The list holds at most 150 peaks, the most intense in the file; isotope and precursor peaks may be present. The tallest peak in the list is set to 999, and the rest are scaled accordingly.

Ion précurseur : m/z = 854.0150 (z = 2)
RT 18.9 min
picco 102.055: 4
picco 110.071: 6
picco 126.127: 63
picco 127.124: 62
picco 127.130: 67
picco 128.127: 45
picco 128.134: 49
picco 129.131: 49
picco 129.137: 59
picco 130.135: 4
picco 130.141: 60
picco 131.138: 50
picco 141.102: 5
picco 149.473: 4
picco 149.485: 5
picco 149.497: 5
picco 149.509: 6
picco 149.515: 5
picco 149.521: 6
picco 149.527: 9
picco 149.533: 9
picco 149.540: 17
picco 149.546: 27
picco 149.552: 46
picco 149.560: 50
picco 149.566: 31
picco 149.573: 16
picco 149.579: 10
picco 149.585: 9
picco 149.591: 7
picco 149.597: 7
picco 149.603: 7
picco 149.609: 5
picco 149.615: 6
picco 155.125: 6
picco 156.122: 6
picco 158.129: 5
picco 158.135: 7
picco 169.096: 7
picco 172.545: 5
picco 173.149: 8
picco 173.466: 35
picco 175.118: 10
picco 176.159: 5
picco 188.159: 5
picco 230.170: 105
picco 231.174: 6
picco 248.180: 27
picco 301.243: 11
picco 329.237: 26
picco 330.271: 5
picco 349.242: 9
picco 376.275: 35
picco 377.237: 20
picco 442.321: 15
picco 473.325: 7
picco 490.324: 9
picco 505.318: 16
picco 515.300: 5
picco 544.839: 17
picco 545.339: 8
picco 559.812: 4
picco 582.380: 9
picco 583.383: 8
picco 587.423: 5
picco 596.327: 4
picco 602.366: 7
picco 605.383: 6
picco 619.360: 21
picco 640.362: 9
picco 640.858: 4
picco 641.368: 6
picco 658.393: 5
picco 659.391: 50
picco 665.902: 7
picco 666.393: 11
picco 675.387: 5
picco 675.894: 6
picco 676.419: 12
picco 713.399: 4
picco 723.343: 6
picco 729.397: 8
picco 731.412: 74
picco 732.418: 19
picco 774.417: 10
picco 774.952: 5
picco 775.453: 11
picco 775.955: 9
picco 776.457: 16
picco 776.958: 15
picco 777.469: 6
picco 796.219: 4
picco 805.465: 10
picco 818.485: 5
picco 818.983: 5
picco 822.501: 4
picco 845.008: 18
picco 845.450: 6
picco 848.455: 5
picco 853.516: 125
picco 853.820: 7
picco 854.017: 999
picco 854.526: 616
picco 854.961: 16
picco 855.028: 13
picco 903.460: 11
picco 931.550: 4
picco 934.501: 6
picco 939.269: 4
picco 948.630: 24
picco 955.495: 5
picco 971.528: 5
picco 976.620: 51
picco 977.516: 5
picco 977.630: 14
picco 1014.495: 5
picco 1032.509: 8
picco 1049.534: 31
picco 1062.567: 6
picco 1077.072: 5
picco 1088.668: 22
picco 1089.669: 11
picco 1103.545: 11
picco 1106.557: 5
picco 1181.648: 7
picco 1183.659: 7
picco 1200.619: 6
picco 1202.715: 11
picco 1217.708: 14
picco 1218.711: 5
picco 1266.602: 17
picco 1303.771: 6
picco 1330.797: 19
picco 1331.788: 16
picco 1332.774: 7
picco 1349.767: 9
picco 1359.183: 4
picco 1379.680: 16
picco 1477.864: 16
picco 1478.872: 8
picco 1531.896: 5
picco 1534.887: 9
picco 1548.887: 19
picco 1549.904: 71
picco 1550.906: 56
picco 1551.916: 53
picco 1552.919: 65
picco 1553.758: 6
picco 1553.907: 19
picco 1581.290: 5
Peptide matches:
  (+229.16)-FLEK(+229.16)PEEK(+229.16) | 99%
PTMs: a TMT 6/10/11-plex tag on the N-terminus, a TMT 6/10/11-plex tag on K4 and a TMT 6/10/11-plex tag on K8 | Formula: C71[13C]12H134N13[15N]3O21 | Calculated mass: 1706.0223 Da | Intensity explained: 50% | Bond coverage: 6 of 7 | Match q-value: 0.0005 | From protein: protein disulfide-isomerase (CTHT_0065740, G0SGB6) | Measured neutral mass: 1706.015 Da | Residues the ladder does not order: P5-E6
Fragment annotation: 102.055 -> imm E, 126.127 -> tag reporter, 127.124 -> tag reporter, 127.130 -> tag reporter, 128.127 -> tag reporter, 128.134 -> tag reporter, 129.131 -> tag reporter, 129.137 -> tag reporter, 130.135 -> tag reporter, 130.141 -> tag reporter, 131.138 -> tag reporter, 230.170 -> intact tag, 231.174 -> intact tag M+1, 349.242 -> a1, 376.275 -> y1, 377.237 -> b1, 490.324 -> b2, 505.318 -> y2, 544.839 -> y5++, 545.339 -> y5++ M+1, 619.360 -> b3, 665.902 -> y7++, 713.399 -> y4-H2O, 731.412 -> y4, 732.418 -> y4 M+1, 845.008 -> precursor-H2O++, 854.017 -> precursor++, 948.630 -> a4, 976.620 -> b4, 977.630 -> b4 M+1, 1088.668 -> y5, 1089.669 -> y5 M+1, 1202.715 -> b6, 1217.708 -> y6, 1218.711 -> y6 M+1, 1330.797 -> y7
Probable second peptide in the scan: (+229.16)-VIYAEEDGPEK(+229.16) [z=2] - 442.321 -> b2, 602.366 -> y3, 605.383 -> b3, 659.391 -> y4, 676.419 -> b4, 774.417 -> y5, 805.465 -> b5, 903.460 -> y6, 934.501 -> b6, 1032.509 -> y7, 1049.534 -> b7, 1103.545 -> y8, 1106.557 -> b8, 1266.602 -> y9, 1379.680 -> y10

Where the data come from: Organism(s): Thermochaetoides thermophila. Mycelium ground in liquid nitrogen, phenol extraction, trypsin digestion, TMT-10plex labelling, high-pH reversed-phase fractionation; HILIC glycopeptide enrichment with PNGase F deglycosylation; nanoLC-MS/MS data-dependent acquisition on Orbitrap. Conditions of this sample: strain: CGMCC 3.17990; material: mycelium; medium: CCM medium; time: 3 days growth; temperature: 30, 50 and 55 °C mixed in one TMT set; fraction: 1. Proteins were subjected to digestion with trypsin. Spectra were acquired by HCD fragmentation; the instrument was Q Exactive Plus.